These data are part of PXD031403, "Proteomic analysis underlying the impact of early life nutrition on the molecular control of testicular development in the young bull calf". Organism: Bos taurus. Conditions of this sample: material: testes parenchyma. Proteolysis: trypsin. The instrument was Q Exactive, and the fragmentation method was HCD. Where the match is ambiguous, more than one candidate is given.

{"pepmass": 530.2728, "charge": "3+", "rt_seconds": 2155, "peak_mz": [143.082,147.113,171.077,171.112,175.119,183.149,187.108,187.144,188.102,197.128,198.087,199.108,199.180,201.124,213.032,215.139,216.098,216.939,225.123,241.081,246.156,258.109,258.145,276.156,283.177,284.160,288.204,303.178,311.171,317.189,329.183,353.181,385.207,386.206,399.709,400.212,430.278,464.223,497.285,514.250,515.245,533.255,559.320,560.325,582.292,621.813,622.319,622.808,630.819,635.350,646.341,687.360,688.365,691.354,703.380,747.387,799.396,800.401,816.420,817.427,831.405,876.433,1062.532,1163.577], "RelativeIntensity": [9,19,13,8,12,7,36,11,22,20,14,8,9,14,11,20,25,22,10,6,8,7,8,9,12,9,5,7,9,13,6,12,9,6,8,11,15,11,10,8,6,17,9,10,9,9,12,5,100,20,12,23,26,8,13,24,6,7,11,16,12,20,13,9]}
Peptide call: NTLPTK(cm)ETIEQEK (0.75)
Neutral mass: 1587.797 Da
Ion assignments: y1 at 147.113 | y2 at 276.156 | y4 at 533.255 | y5 at 646.341 | y6 at 747.387 | y7 at 876.433 | y8 at 1062.532 | y9 at 1163.577 | y9(2+) at 582.292 | y10(2+) at 630.819 | y11(2+) at 687.360 | b2 at 216.098 | b3 at 329.183 | y2-H2O at 258.145 | y3-H2O at 386.206 | y4-H2O at 515.245 | y10-H2O(2+) at 621.813 | b2-H2O at 198.087 | b3-H2O at 311.171 | a2 at 188.102 | int PT-CO at 171.112 | int TL-CO at 187.144 | int TL-H2O at 197.128 | int PT at 199.108 | int TL at 215.139 | int EQ at 258.109 | int PTK(cm) at 385.207 | int PTK(cm)E at 514.250 | y10-H2O(2+) 13C at 622.319